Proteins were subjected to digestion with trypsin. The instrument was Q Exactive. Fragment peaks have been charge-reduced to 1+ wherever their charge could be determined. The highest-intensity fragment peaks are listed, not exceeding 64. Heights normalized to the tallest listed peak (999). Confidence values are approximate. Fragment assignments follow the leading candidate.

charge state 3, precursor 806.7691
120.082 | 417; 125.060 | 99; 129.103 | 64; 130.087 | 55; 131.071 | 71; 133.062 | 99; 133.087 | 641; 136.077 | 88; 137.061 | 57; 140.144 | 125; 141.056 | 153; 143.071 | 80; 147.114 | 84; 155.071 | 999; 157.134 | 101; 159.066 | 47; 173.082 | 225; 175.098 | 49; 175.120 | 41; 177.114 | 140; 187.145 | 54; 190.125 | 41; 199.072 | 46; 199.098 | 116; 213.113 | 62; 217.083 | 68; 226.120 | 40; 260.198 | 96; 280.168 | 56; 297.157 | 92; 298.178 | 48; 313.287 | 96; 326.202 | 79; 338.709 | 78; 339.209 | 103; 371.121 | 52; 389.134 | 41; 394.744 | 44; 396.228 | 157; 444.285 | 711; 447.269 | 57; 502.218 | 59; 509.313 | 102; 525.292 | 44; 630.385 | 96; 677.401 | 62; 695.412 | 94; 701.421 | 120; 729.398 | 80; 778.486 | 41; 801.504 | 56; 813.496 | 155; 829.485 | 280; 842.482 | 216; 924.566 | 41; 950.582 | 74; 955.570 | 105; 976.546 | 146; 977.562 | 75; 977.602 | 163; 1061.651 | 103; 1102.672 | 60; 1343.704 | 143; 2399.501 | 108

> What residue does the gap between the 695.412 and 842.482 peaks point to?
They sit 147.070 apart, and that matches phenylalanine (F) (residue mass 147.068).

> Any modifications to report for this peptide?
None to report.

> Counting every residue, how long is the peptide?
Length: 25 residues.

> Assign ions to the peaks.
m/z 147.11: y1 +K
m/z 260.20: y2 +L
m/z 444.29: y4 +PS
m/z 630.39: y6 +SV
m/z 701.42: y7 +A
m/z 829.49: y9 +GA
m/z 976.55: y10 +F
m/z 339.21: b4
m/z 509.31: b6 +AV
m/z 695.41: b8 +SV
m/z 842.48: b9 +F
m/z 955.57: b10 +L
m/z 1343.70: b14
m/z 129.10: y1-18
m/z 130.09: y1-17
m/z 677.40: b8-18
m/z 226.12: int. PAG
m/z 280.17: int. PSL-18
m/z 297.16: int. PAGA
m/z 298.18: int. PSL
m/z 389.13: int. GDTD
m/z 396.23: int. PAGAV
m/z 120.08: F immonium

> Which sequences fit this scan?
* IPAGAVSVFLGDTDVFGAASVPSLK (0.99)

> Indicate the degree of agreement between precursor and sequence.
The calculated value is m/z 806.7687, and the resulting error is +0.5 ppm.

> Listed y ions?
y1, y2, y4, y6, y7, y9 and y10.

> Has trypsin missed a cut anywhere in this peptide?
It has none.

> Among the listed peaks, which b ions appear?
b4, b6, b8, b9, b10 and b14.